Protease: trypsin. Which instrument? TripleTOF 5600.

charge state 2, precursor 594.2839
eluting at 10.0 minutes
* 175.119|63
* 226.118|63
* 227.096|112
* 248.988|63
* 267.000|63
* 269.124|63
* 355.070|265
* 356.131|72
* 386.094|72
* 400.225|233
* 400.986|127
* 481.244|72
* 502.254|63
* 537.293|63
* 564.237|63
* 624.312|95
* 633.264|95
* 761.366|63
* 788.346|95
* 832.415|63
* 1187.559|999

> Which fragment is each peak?
175.119 -> y1+, 227.096 -> b2+, 400.225 -> y3+, 481.244 -> y8++, 537.293 -> y4+, 564.237 -> b5+, 624.312 -> y5+, 633.264 -> b6-H2O+, 761.366 -> y6+, 788.346 -> b7+, 832.415 -> y7+, 1187.559 -> parent+

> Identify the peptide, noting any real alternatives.
* PEEAHSHPQR: 0.90

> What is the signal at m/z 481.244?
m/z 481.244 = y8++; the last 8 residues (EAHSHPQR), charge 2+.